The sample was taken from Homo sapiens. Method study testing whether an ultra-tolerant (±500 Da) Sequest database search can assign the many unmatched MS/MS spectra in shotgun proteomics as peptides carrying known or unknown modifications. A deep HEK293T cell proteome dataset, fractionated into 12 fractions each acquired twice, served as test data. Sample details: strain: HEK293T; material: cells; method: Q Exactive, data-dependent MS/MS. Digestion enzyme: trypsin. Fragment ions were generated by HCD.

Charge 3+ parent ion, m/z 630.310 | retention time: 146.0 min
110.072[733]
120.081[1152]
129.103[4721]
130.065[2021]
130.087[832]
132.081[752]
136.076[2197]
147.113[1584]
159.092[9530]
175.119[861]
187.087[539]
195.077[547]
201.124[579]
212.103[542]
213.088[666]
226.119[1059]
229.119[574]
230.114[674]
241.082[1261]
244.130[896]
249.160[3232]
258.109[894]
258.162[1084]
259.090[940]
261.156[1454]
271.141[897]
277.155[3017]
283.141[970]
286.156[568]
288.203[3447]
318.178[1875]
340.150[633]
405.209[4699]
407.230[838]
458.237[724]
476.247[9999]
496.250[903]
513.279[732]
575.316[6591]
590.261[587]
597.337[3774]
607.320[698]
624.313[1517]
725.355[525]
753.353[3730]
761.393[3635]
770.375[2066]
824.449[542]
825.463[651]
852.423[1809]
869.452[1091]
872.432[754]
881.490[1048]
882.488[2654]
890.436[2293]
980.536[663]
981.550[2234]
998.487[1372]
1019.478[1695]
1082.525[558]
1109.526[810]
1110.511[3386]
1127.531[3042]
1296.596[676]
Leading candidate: QEVRQEVEEWVASGNK selected as M+1
Conf.: 0.90
PTMs: none
Calculated monoisotopic mass: 1886.9123 Da
Backbone bonds with an ion: 12 of 15
Source protein: Bifunctional methylenetetrahydrofolate dehydrogenase/cyclohydrolase, mitochondrial (MTHFD2, P13995)
Taxon: Homo sapiens
Precursor neutral mass: 1887.908 Da (M+1 peak)
Assignments: 147.113 (y1); 261.156 (y2); 318.178 (y3); 405.209 (y4); 476.247 (y5); 575.316 (y6); 761.393 (y7); 890.436 (y8); 1019.478 (y9); 258.109 (b2); 513.279 (b4); 770.375 (b6); 869.452 (b7); 998.487 (b8); 1127.531 (b9); 129.103 (y1-H2O); 130.087 (y1-NH3); 244.130 (y2-NH3); 458.237 (y5-H2O); 872.432 (y8-H2O); 241.082 (b2-NH3); 340.150 (b3-NH3); 496.250 (b4-NH3); 753.353 (b6-NH3); 852.423 (b7-NH3); 1109.526 (b9-H2O); 1110.511 (b9-NH3); 1296.596 (b10-NH3); 230.114 (a2); 201.124 (int. EV-CO); 229.119 (int. EV); 258.162 (int. WV-CO); 286.156 (int. WV); 159.092 (imm W)